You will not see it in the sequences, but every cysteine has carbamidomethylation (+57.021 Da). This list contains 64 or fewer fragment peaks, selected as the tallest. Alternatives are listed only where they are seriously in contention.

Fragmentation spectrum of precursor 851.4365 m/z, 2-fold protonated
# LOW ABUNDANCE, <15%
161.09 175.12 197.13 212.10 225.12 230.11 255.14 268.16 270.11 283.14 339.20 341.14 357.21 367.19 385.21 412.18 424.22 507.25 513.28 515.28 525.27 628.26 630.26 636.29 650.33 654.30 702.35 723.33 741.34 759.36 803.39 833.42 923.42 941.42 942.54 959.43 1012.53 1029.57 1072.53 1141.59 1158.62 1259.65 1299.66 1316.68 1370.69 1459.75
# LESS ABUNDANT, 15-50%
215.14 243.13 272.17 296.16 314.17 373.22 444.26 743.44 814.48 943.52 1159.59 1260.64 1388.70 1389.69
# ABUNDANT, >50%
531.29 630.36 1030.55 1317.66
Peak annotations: 175.12 = y1 | 272.17 = y2 | 373.22 = y3 | 444.26 = y4 | 531.29 = y5 | 630.36 = y6 | 743.44 = y7 | 814.48 = y8 | 943.52 = y9 | 1030.55 = y10 | 1159.59 = y11 | 1260.64 = y12 | 1317.66 = y13 | 1388.70 = y14 | 1459.75 = y15 | 243.13 = b2 | 314.17 = b3 | 385.21 = b4 | 759.36 = b8 | 959.43 = b10 | 255.14 = y2-NH3 | 1141.59 = y11-H2O | 1299.66 = y13-H2O | 650.33 = y13-H2O²⁺ | 1370.69 = y14-H2O | 225.12 = b2-H2O | 296.16 = b3-H2O | 367.19 = b4-H2O | 424.22 = b5-H2O | 525.27 = b6-H2O | 654.30 = b7-H2O | 741.34 = b8-H2O | 941.42 = b10-H2O | 215.14 = a2 | 357.21 = a4 | 212.10 = int. AGT-H2O | 230.11 = int. AGT
Assignment: ELAAGTESQ[Deamidated]ALVSATPR
Probability: 99%
PTMs: deamidation on Q9
Elemental formula: C71H120N20O28
Precursor mass error: +0.2 ppm
Cleavages seen: 15 of 16
Species: Homo sapiens
Observed mass: 1700.858 Da
Order not fixed by the main ion series: E1-L2

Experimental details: Sample from Homo sapiens. The proteins were cleaved with trypsin. Tandem mass spectra were obtained by HCD.